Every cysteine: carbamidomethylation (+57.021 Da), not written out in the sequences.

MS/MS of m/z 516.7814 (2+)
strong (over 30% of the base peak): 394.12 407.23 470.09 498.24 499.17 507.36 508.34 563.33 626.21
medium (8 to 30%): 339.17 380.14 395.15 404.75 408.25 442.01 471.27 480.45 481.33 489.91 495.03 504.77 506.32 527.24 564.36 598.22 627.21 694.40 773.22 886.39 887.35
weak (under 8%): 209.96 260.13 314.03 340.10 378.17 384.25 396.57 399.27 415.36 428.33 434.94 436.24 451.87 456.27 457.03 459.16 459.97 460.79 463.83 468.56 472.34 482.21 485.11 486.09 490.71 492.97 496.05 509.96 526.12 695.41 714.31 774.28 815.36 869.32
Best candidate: [Gln->pyro-Glu]-QLNMGVFLK (firm, 99%)
Mods: cyclisation to pyroglutamate on the N-terminus
Molecular formula: C48H77N11O12S
Intensity explained: 49%
Cleavages seen: 7 of 8
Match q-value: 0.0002
Source protein: 60S ribosomal protein L7 (CHLRE_12g537800v5, A0A2K3D598)
Location: 107-115
Measured neutral mass: 1031.548 Da
Ion assignments:
260.13  y2
339.17  b3
404.75  y7++
407.23  y3
408.25  y3 iso1
470.09  b4
471.27  b4 iso1
506.32  y4
507.36  parent-H2O++
527.24  b5
563.33  y5
564.36  y5 iso1
598.22  a6
626.21  b6
627.21  b6 iso1
694.40  y6
773.22  b7
774.28  b7 iso1
869.32  b8-NH3
886.39  b8
887.35  b8 iso1

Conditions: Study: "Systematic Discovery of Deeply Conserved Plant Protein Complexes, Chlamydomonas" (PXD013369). Species sampled: Chlamydomonas reinhardtii. Experimental condition: run type: fraction series; strain: UTEX 2337 (cell wall-less); material: whole cells; extract: nuclear extract (CelLytic PN kit); method: size exclusion fractionation (BioSep-SEC-s4000), Orbitrap Fusion; fraction: 14. Protein digestion was performed with trypsin. Fragment m/z values are accurate only to about 0.5.